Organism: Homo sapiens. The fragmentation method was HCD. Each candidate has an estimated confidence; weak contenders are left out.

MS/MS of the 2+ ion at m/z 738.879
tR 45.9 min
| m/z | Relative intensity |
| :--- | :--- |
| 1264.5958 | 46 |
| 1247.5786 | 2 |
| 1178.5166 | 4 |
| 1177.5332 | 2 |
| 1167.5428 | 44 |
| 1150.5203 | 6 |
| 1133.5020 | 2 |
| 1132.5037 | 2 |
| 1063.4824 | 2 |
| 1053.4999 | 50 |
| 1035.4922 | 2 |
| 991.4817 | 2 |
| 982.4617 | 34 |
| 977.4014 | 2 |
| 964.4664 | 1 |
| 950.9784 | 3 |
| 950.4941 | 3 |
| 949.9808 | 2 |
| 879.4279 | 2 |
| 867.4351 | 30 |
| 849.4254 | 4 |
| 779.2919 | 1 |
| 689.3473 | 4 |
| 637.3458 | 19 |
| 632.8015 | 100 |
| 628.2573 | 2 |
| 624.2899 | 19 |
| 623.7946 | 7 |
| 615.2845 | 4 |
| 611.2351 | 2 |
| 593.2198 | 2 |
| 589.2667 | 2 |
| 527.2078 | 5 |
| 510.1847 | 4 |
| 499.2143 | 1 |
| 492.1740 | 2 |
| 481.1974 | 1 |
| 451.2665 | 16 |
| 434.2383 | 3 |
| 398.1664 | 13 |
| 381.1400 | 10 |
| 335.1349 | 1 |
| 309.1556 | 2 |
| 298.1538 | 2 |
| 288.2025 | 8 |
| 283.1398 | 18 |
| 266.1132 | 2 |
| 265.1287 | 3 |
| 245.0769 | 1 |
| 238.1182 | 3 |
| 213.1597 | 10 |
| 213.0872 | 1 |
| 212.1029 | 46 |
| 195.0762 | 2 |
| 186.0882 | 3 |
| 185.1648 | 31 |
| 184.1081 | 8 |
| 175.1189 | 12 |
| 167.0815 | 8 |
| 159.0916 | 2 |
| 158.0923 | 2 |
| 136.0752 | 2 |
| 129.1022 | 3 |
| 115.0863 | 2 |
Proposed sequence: VLPNADETWYLR
Reliability: secure
Modifications: none
Chemical formula: C68H101N17O20
Monoisotopic mass: 1475.7409 Da
Intensity explained: 87%
From protein: T-cell surface glycoprotein CD1e, membrane-associated (CD1E, P15812)
Protein's organism: Homo sapiens
Measured neutral mass: 1475.743 Da
Stretches of unproven order: E7-T8
Peak annotations: imm(Y) at 136.0752; y1-NH3+ at 158.0923; imm(W) at 159.0916; y1+ at 175.1189; int PN-CO at 184.1081; a2+ at 185.1648; int NA at 186.0882; int PN at 212.1029; b2+ at 213.1597; int DE at 245.0769; int PNA at 283.1398; y2+ at 288.2025; int PNAD at 398.1664; y3-NH3+ at 434.2383; y3+ at 451.2665; int PNADE at 527.2078; y10-H2O++ at 623.7946; y10-NH3++ at 624.2899; int PNADET at 628.2573; y10++ at 632.8015; y4+ at 637.3458; y11++ at 689.3473; y6-H2O+ at 849.4254; y6+ at 867.4351; y7+ at 982.4617; y8-H2O+ at 1035.4922; y8+ at 1053.4999; y9-NH3+ at 1150.5203; y9+ at 1167.5428; y10-NH3+ at 1247.5786; y10+ at 1264.5958